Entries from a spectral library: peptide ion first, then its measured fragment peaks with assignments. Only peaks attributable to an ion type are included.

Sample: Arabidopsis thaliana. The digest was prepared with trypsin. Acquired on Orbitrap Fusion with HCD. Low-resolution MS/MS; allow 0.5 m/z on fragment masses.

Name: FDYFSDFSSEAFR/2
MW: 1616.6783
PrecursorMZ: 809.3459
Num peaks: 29
235.12 229 a2
263.15 441 b2
322.25 67 y2
376.29 41 y3-NH3
393.29 119 y3
398.26 51 a3
408.29 45 b3-H2O
426.26 252 b3
427.11 73 b3 iso1
522.35 71 y4
545.33 57 a4
609.39 151 y5
610.50 56 y5 iso1
660.42 52 b5
679.38 53 y6-NH3
696.48 368 y6
697.48 109 y6 iso1
843.51 539 y7
844.49 251 y7 iso1
958.61 456 y8
1009.60 45 b8
1027.57 84 y9-H2O
1045.63 999 y9
1046.70 721 y9 iso1
1174.75 60 y10-H2O
1192.67 539 y10
1193.77 397 y10 iso1
1355.78 178 y11
1356.83 84 y11 iso1
P(correct): 0.99

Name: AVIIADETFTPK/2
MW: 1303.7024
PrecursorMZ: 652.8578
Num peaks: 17
226.15 73 y2-H2O
227.22 195 y2-NH3
244.23 326 y2
284.23 427 b3
345.25 177 y3
397.48 110 b4
593.34 116 y5
722.49 160 y6
837.53 225 y7
838.59 106 y7 iso1
890.58 73 y8-H2O
908.66 999 y8
909.69 361 y8 iso1
1003.59 267 y9-H2O
1004.62 102 y9-H2O iso1
1021.76 505 y9
1022.79 299 y9 iso1
P(correct): 0.99